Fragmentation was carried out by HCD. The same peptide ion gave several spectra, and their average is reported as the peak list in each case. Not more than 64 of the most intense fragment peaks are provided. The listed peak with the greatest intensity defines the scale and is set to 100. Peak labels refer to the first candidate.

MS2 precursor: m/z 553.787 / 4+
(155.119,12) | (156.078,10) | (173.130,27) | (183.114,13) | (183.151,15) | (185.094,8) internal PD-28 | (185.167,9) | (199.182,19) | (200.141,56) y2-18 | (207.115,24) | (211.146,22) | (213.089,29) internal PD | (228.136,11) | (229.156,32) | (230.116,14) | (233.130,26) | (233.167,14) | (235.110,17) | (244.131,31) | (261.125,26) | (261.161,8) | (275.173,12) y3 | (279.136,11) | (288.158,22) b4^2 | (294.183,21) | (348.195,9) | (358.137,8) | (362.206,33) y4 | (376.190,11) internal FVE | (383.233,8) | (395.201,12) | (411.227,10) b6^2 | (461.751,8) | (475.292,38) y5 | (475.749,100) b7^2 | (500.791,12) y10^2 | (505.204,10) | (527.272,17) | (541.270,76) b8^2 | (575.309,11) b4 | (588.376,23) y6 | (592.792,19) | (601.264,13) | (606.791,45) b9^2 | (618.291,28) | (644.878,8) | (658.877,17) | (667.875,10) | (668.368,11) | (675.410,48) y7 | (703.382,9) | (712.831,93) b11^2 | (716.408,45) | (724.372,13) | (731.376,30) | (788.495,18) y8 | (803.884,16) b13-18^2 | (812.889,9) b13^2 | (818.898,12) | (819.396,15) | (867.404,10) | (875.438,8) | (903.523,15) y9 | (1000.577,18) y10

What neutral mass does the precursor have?
A neutral mass of 2211.119 Da follows from (m/z − 1.00728) × 4.

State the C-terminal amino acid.
Lysine, K.

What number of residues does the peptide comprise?
Residue count: 19.

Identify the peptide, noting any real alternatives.
RRFDFVEMMPDLSLLSGAK
Chance of being right: 0.99

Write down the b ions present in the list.
b4, b6, b7, b8, b9, b11 and b13.

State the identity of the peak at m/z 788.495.
The ion observed at m/z 788.495 is y8. It represents the last 8 residues (LSLLSGAK), charge 1+.